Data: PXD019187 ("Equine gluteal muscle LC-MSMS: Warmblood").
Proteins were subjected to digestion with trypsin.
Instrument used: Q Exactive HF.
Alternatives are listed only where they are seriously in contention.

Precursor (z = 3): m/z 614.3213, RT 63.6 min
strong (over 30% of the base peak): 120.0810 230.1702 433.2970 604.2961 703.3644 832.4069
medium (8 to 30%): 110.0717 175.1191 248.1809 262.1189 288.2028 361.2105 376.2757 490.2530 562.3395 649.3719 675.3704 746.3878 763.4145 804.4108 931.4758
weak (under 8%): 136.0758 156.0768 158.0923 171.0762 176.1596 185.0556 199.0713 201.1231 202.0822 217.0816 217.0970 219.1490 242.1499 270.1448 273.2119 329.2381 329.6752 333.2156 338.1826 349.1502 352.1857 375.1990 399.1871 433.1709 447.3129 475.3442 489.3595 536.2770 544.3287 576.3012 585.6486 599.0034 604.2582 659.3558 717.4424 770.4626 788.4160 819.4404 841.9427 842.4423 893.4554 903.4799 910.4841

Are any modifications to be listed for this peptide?
Yes. Modification list: a TMT 6/10/11-plex tag on the N-terminus and a TMT 6/10/11-plex tag on K12.

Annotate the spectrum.
376.2757,y1
433.2970,y2
562.3395,y3
649.3719,y4
763.4145,y5
910.4841,y6
361.2105,b1
490.2530,b2
604.2961,b3
703.3644,b4
832.4069,b5
931.4758,b6
544.3287,y3-H2O
746.3878,y5-NH3
893.4554,y6-NH3
333.2156,a1
576.3012,a3
675.3704,a4
804.4108,a5
903.4799,a6
199.0713,internal SE-H2O
202.0822,internal NS
217.0816,internal SE
262.1189,internal FN
349.1502,internal FNS
120.0810,imm. F
230.1702,intact tag

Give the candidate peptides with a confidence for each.
1) (tmt)-MENVEVFNSEGK(tmt), almost certain, 99%

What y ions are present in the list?
y1, y2, y3, y4, y5 and y6.

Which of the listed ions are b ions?
b1, b2, b3, b4, b5 and b6.

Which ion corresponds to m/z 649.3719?
Ion y4 is the peak at m/z 649.3719: the last 4 residues (SEGK), charge 1+.